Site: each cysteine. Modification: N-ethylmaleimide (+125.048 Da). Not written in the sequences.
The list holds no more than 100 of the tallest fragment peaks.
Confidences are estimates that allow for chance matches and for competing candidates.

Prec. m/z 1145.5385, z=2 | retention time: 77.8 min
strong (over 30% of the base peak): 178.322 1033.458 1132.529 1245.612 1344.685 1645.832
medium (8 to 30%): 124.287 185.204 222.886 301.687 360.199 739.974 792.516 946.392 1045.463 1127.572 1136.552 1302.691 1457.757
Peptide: DQESGQGMLVLVNTMQDEPAK - strong
Mods: none
Chemical formula: C94H156N26O36S2
Calculated monoisotopic mass: 2289.0617 Da
Intensity explained: 57%
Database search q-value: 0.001
Observed mass: 2289.062 Da
Labelled peaks: y9 = 1033.458 | y10 = 1132.529 | y11 = 1245.612 | y12 = 1344.685 | y13 = 1457.757 | y15 = 1645.832 | b9 = 946.392 | b10 = 1045.463

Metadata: The study covers Yarrowia lipolytica and Rhodotorula toruloides. Recorded for this sample: strain: IFO0880; material: cells; method: label-free data-dependent acquisition, Orbitrap Fusion Lumos. For digestion, trypsin was used. Tandem mass spectra were obtained by HCD.